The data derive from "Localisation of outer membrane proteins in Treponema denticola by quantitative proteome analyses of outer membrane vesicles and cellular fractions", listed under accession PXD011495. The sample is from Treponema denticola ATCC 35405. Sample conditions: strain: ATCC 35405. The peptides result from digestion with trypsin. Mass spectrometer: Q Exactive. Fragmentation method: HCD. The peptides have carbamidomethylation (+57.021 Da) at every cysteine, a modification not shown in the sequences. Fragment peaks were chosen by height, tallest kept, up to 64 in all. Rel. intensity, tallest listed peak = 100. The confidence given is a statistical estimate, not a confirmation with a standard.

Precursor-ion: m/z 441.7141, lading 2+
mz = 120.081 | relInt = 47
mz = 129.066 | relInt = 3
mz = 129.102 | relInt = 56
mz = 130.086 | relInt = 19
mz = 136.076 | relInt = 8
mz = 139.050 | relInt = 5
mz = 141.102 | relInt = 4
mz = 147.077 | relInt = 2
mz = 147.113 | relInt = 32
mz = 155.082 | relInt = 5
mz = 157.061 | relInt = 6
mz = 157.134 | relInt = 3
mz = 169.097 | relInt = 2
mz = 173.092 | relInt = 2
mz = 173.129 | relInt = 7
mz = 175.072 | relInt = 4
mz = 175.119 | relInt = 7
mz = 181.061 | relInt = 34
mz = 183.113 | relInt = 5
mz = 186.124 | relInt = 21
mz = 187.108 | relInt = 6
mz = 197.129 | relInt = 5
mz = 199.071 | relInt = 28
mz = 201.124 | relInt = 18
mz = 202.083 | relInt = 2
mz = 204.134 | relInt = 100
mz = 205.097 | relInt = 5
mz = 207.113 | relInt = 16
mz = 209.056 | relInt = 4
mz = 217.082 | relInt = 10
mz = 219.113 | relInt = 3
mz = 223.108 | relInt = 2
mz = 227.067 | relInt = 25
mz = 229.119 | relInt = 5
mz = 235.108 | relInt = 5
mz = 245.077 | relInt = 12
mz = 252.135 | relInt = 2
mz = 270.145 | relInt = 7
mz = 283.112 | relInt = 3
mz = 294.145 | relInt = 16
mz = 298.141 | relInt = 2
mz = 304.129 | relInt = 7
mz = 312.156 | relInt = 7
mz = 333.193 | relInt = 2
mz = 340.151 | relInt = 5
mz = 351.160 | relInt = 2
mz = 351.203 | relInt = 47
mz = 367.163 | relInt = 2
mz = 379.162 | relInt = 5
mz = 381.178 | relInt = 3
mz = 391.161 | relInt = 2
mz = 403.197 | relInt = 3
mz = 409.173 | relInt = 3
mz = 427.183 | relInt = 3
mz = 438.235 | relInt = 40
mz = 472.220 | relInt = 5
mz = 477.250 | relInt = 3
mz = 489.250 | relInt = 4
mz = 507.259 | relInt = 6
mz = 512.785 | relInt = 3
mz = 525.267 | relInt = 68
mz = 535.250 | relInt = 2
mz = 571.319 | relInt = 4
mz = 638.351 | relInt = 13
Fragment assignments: 147.113 is y1 | 204.134 is y2 | 351.203 is y3 | 438.235 is y4 | 525.267 is y5 | 638.351 is y6 | 245.077 is b2 | 129.102 is y1-H2O | 130.086 is y1-NH3 | 186.124 is y2-H2O | 187.108 is y2-NH3 | 333.193 is y3-H2O | 507.259 is y5-H2O | 227.067 is b2-H2O | 340.151 is b3-H2O | 427.183 is b4-H2O | 217.082 is a2 | 147.077 is internal SS-CO | 157.061 is internal SS-H2O | 173.129 is internal LS-CO | 175.072 is internal SS | 183.113 is internal LS-H2O | 201.124 is internal LS | 205.097 is internal FG | 207.113 is internal SF-CO | 229.119 is internal DL | 235.108 is internal SF | 379.162 is internal SSFG | 120.081 is imm F
Candidates, best first:
1. EDLSSFGK - 99%
Modifications: none; Molecular formula: C38H59N9O15; Monoisotopic mass: 881.4131 Da; Error: +0.7 ppm; Bonds covered: 6 of 7; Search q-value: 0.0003